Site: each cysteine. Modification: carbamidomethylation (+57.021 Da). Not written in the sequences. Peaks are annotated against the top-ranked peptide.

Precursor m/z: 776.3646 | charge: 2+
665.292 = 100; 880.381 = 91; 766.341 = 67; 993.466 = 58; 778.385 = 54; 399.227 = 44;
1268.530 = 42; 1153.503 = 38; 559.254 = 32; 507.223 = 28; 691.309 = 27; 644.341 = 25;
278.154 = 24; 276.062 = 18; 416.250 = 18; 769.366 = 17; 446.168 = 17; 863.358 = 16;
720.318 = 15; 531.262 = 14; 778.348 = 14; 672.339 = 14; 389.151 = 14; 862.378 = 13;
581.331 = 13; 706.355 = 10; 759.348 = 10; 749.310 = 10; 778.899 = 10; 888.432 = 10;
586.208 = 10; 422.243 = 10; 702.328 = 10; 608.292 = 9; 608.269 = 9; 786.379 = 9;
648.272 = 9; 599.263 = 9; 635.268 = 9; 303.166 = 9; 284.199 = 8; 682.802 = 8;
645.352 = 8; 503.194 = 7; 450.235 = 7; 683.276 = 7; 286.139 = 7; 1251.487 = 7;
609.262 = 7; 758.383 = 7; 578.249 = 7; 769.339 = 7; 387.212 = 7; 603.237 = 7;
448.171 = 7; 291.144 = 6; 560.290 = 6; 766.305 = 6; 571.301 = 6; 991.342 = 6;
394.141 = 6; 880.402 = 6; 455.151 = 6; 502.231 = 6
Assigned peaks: y2 +MK 278.154 | y4 +ND 507.223 | y5 +T 608.269 | y6 +G 665.292 | y7 +T 766.341 | y8 +N 880.381 | y9 +L 993.466 | y10 +C 1153.503 | y11 +D 1268.530 | y12++ +I 691.309 | b3 +LGI 284.199 | b4 +D 399.227 | b5 +C 559.254 | b6 +L 672.339 | b7 +N 786.379 | y6-NH3 648.272 | y7-NH3 749.310 | y8-H2O 862.378 | y8-NH3 863.358 | y11-NH3 1251.487 | y12-NH3++ 682.802 | b7-NH3 769.366 | a5 531.262 | a6 644.341 | a7 758.383 | internal GID 286.139 | internal IDC 389.151 | internal GIDC 446.168 | internal IDCL 502.231 | internal DCLN 503.194
Top hit: LGIDCLNTGTNDMK
Confidence: very high
Chemical formula: C62H106N18O24S2
Calculated monoisotopic mass: 1550.7069 Da
Mass error: +5.0 ppm
Intensity explained: 69%
Neutral mass: 1550.715 Da
Residues whose order the peaks leave open: L1-G2, N11-D12, M13-K14

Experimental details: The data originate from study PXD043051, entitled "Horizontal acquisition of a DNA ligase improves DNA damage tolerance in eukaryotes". The sample derives from Adineta vaga. Recorded for this sample: material: whole animal soluble protein extract. For digestion, trypsin was used. Spectra from timsTOF Pro.